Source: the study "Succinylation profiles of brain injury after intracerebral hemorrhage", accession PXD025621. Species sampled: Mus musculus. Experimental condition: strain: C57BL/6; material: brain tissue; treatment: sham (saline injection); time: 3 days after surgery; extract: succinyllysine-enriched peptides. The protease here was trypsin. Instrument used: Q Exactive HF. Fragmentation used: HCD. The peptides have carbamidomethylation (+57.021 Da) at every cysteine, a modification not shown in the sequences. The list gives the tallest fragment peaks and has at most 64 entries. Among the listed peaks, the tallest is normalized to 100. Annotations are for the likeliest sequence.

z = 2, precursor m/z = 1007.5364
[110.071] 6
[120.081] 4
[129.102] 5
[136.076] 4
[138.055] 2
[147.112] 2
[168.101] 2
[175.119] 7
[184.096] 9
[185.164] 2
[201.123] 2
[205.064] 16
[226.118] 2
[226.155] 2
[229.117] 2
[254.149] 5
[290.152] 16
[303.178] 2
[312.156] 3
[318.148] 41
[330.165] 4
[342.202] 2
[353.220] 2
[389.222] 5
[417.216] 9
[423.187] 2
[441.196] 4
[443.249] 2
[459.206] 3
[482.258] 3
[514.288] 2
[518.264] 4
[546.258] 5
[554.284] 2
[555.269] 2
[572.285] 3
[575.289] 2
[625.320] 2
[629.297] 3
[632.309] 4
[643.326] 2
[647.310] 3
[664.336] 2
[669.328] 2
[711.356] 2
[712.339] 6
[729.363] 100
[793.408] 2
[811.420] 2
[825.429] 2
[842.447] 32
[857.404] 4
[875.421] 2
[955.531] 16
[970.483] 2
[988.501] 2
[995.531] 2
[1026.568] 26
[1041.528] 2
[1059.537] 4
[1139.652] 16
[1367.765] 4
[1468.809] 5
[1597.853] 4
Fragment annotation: y1 +R at 175.119; y2 +Q at 303.178; y5 +GGT at 518.264; y6 +G at 575.289; y7 +G at 632.309; y8 +P at 729.363; y9 +I at 842.447; y10 +I at 955.531; y11 +A at 1026.568; y12 +L at 1139.652; y13 +K(succ) at 1367.765; y14 +T at 1468.809; y15 +E at 1597.853; b2 +M(ox)G at 205.064; b3 +L at 318.148; b4 +V at 417.216; b5 +E at 546.258; b6 +T at 647.310; b7 +K(succ) at 875.421; b8 +L at 988.501; b9 +A at 1059.537; y8-H2O at 711.356; y8-NH3 at 712.339; b3-CH4SO at 254.149; b4-CH4SO at 353.220; b5-CH4SO at 482.258; b6-H2O at 629.297; b7-CH4SO at 811.420; b7-H2O at 857.404; b8-H2O at 970.483; b9-H2O at 1041.528; a3 at 290.152; a4 at 389.222; int VE-CO at 201.123; int VE at 229.117; int TK(succ)-H2O at 312.156; int TK(succ) at 330.165; int K(succ)L at 342.202; int ETK(succ)-H2O at 441.196; int TK(succ)L at 443.249; int ETK(succ) at 459.206; int TK(succ)LA at 514.288
Suggested sequence: M(ox)GLVETK(succ)LAIIPGGGGTQR
Posterior probability: 0.99
Modifications: oxidation on M1 and succinylation on K7
Elemental formula: C86H148N24O29S
Monoisotopic mass: 2013.0565 Da
Bond coverage: 15 of 18
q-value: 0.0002
Protein match: Methylglutaconyl-CoA hydratase, mitochondrial (Auh, Q9JLZ3)
Position in protein: 180-198
Measured neutral mass: 2013.058 Da
Residues the ladder does not order: M1-G2, G15-T17